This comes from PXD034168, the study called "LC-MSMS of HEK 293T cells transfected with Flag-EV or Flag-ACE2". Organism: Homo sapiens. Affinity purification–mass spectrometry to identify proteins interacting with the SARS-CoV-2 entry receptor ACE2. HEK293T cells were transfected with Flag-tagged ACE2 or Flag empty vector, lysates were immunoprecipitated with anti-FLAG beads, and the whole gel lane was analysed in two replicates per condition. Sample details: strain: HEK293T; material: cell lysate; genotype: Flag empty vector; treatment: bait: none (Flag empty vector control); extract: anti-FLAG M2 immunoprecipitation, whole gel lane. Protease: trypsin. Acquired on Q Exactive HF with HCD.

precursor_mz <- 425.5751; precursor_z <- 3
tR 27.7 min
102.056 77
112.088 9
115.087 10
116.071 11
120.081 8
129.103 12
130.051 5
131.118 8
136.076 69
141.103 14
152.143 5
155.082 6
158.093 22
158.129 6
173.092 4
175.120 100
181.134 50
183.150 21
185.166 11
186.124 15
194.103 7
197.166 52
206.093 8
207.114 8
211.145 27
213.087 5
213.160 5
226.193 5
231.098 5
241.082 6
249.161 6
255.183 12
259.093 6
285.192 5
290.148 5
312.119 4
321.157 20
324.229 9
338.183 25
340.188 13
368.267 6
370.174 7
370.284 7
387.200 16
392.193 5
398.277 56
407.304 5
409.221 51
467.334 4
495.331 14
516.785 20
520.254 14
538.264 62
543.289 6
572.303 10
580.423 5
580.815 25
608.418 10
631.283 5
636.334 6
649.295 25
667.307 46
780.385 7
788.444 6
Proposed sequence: [Carbamidomethyl]-KVLPLEEAYR, probability 0.65 or K[Carbamidomethyl]VLPLEEAYR, probability 0.20
From protein: EH domain-containing protein 4 (EHD4, Q9H223)
Protein positions: 35-44
Species: Homo sapiens
Fragment ions under the best match:
102.056,imm. E
112.088,imm. R-NH3
136.076,imm. Y
158.093,y1-NH3
158.129,a1
175.120,y1
183.150,int. LP-CO
185.166,int. VL-CO
186.124,b1
211.145,int. LP
213.160,int. VL
231.098,int. EE-CO
241.082,int. EE-H2O
259.093,int. EE
285.192,b2
321.157,y2-NH3
324.229,int. LPL
338.183,y2
340.188,int. PLE
370.284,a3
392.193,y3-NH3
398.277,b3
409.221,y3
467.334,a4
495.331,b4
520.254,y4-H2O
538.264,y4
580.423,a5
608.418,b5
649.295,y5-H2O
667.307,y5
780.385,y6